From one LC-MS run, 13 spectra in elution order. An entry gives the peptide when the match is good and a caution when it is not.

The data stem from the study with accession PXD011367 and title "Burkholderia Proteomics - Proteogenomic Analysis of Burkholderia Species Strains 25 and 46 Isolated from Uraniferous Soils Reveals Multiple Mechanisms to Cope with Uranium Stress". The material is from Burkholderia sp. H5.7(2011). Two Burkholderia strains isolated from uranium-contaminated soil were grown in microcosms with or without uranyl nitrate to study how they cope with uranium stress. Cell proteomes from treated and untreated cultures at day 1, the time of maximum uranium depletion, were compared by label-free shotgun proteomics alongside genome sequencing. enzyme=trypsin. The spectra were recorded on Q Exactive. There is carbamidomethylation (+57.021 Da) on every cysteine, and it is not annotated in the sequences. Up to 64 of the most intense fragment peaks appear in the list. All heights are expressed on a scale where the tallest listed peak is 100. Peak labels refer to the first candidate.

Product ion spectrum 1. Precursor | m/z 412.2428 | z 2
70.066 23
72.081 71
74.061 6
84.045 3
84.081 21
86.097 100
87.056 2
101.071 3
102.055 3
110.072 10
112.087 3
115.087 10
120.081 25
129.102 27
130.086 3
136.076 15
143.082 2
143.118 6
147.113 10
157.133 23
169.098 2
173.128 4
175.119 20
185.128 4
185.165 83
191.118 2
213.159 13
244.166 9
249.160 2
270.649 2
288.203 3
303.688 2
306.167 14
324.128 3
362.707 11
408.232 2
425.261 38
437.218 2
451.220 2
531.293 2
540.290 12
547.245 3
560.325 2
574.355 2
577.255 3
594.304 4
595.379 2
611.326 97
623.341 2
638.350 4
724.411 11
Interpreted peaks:
m/z 175.119: y(1) +R
m/z 288.203: y(2) +I
m/z 425.261: y(3) +H
m/z 540.290: y(4) +D
m/z 270.649: y(4)(2+)
m/z 611.326: y(5) +A
m/z 306.167: y(5)(2+)
m/z 724.411: y(6) +I
m/z 362.707: y(6)(2+)
m/z 213.159: b(2) +VI
m/z 408.232: y(3)-NH3
m/z 594.304: y(5)-NH3
m/z 185.165: a(2)
m/z 157.133: internal IA-CO
m/z 185.128: internal IA
m/z 324.128: internal ADH
m/z 437.218: internal IADH
m/z 72.081: Imm-V
m/z 86.097: Imm-L/I
m/z 110.072: Imm-H
m/z 112.087: Imm-R-NH3
Call: VIADHIR
Confidence: good
Elemental formula: C36H62N12O10 | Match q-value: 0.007 | Neutral mass: 822.471 Da

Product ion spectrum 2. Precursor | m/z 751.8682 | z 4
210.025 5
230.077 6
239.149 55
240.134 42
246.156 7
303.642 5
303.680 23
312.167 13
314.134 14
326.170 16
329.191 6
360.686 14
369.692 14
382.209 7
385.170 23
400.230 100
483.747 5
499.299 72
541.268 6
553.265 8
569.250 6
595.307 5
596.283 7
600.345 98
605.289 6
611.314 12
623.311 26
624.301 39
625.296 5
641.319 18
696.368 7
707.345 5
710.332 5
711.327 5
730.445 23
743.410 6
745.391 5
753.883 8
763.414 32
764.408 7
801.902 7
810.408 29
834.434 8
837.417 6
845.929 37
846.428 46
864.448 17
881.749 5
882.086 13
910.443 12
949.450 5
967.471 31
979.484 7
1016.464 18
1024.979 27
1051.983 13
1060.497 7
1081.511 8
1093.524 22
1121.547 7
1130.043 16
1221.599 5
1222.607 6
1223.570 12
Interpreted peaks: nothing assigned
Call: not identified
Neutral mass: 3003.444 Da

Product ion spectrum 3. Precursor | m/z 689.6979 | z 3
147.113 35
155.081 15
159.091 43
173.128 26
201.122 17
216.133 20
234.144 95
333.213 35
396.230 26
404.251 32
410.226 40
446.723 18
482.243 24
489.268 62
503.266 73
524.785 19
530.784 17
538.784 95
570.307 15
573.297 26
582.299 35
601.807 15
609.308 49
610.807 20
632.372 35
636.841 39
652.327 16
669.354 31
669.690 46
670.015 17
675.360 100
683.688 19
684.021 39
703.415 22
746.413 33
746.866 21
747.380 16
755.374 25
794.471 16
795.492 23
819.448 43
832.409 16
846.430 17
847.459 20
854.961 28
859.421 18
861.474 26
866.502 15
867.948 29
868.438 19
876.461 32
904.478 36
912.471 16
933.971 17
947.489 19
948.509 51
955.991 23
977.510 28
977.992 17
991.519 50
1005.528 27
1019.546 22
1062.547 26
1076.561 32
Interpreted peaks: nothing assigned
Call: none found
Neutral mass: 2066.072 Da

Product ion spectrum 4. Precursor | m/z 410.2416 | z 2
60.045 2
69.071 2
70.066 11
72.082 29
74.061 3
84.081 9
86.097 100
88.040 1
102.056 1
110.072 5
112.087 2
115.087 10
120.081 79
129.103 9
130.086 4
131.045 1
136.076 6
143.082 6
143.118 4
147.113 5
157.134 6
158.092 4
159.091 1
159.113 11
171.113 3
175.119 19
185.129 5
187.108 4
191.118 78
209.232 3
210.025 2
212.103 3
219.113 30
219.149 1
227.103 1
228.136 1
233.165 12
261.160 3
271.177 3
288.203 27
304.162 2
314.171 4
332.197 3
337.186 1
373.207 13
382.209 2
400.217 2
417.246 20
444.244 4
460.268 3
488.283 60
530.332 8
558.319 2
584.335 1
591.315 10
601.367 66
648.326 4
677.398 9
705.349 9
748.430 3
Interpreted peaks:
m/z 175.119: y(1) +R
m/z 288.203: y(2) +L
m/z 417.246: y(3) +E
m/z 488.283: y(4) +A
m/z 601.367: y(5) +I
m/z 748.430: y(6) +F
m/z 219.113: b(2) +AF
m/z 332.197: b(3) +I
m/z 158.092: y(1)-NH3
m/z 271.177: y(2)-NH3
m/z 400.217: y(3)-NH3
m/z 584.335: y(5)-NH3
m/z 191.118: a(2)
m/z 157.134: internal IA-CO
m/z 185.129: internal IA
m/z 233.165: internal FI-CO
m/z 261.160: internal FI
m/z 314.171: internal IAE
m/z 86.097: Imm-L/I
m/z 102.056: Imm-E
m/z 112.087: Imm-R-NH3
m/z 120.081: Imm-F
Call: AFIAELR
Confidence: good
Elemental formula: C38H62N10O10 | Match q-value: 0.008 | Neutral mass: 818.469 Da

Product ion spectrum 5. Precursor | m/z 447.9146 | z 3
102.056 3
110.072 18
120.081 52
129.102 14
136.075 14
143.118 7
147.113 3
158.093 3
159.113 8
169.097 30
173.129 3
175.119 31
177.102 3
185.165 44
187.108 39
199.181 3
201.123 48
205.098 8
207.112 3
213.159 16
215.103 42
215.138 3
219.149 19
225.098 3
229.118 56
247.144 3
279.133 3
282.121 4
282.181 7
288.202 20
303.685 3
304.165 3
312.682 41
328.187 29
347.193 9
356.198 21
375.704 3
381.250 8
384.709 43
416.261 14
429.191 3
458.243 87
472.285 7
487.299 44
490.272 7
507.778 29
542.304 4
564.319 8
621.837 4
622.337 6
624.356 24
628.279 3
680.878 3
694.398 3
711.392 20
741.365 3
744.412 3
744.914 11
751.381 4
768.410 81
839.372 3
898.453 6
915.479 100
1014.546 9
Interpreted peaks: nothing assigned
Call: no reliable match
Neutral mass: 1340.722 Da

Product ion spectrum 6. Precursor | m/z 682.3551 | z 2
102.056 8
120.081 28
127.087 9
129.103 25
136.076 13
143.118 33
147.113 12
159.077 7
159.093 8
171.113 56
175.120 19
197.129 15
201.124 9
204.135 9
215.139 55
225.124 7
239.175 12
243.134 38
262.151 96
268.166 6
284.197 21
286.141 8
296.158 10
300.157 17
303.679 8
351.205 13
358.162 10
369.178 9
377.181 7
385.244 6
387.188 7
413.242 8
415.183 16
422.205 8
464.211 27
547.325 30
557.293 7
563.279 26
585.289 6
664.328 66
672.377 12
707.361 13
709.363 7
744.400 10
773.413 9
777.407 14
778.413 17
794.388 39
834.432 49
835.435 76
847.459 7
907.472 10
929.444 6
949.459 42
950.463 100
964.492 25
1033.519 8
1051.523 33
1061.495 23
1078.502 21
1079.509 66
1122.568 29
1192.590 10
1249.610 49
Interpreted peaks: nothing assigned
Call: no confident match
Neutral mass: 1362.696 Da

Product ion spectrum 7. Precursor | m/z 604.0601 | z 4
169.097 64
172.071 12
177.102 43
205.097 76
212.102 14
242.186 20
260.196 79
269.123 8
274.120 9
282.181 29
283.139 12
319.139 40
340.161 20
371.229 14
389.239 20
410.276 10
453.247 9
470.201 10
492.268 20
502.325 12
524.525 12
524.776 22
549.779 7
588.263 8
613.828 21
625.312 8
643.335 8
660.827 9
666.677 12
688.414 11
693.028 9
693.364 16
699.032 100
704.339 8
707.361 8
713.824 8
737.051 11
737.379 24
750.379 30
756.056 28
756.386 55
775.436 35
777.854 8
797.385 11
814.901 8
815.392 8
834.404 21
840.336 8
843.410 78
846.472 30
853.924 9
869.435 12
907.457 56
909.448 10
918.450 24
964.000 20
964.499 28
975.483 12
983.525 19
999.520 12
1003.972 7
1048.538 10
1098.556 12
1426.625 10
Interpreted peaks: nothing assigned
Call: not identified
Neutral mass: 2412.211 Da

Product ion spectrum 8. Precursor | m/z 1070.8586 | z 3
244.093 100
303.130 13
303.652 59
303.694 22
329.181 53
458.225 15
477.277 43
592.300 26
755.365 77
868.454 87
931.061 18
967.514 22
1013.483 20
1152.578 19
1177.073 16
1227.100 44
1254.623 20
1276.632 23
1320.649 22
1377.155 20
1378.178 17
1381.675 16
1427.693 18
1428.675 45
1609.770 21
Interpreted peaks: nothing assigned
Call: not identified
Neutral mass: 3209.554 Da

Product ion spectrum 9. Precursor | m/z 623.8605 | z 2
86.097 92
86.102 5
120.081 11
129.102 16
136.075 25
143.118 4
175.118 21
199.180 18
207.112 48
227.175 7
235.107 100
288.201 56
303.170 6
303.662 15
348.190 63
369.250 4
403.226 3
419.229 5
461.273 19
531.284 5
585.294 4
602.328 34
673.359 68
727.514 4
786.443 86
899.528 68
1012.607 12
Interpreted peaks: nothing assigned
Call: no reliable match
Neutral mass: 1245.706 Da

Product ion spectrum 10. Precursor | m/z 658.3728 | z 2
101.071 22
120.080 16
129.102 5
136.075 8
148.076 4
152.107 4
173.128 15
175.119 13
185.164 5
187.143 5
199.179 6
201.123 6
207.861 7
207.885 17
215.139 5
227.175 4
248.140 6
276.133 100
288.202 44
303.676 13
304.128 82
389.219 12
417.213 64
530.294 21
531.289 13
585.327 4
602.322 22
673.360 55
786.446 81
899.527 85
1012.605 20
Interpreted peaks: nothing assigned
Call: unknown
Neutral mass: 1314.731 Da

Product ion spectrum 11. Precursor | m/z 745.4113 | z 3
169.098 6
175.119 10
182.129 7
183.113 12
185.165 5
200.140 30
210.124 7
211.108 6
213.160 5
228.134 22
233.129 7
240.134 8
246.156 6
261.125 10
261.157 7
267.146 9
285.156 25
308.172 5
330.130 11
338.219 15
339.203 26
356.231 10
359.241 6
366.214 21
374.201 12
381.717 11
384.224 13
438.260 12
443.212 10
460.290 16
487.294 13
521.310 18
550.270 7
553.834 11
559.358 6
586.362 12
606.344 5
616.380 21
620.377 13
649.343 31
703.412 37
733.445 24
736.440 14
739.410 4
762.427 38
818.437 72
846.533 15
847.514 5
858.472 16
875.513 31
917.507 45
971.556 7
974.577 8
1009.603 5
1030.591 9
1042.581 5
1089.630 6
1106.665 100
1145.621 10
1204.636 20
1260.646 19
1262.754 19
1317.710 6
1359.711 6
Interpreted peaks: nothing assigned
Call: unidentified
Neutral mass: 2233.212 Da
Seems to contain ions of: QVGVPYIIVFLNK, 2+, precursor 745.44. Ions: b(2) 228.134, y(2) 261.157, b(3) 285.156, b(4) 384.224, y(4) 521.310, y(5) 620.377, y(8) 1009.603, y(9) 1106.665, y(11) 1262.754

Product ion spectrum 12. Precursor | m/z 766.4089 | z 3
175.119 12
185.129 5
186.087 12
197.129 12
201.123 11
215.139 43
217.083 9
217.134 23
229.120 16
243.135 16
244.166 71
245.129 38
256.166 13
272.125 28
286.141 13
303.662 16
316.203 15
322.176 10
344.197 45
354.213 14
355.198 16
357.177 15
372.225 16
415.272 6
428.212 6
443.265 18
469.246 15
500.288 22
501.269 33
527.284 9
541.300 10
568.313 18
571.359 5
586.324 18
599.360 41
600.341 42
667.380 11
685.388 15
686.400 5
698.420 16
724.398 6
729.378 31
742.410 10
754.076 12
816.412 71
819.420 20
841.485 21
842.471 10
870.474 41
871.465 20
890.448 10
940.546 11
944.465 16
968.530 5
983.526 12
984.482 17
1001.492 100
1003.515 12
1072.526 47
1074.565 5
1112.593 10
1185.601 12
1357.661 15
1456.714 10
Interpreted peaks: nothing assigned
Call: unknown
Neutral mass: 2296.205 Da

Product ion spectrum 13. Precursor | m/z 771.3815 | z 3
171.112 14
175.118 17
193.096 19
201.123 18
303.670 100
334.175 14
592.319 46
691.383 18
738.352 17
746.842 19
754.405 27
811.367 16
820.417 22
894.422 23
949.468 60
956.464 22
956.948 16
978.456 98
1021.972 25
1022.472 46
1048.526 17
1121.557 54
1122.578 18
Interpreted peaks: nothing assigned
Call: unidentified
Neutral mass: 2311.123 Da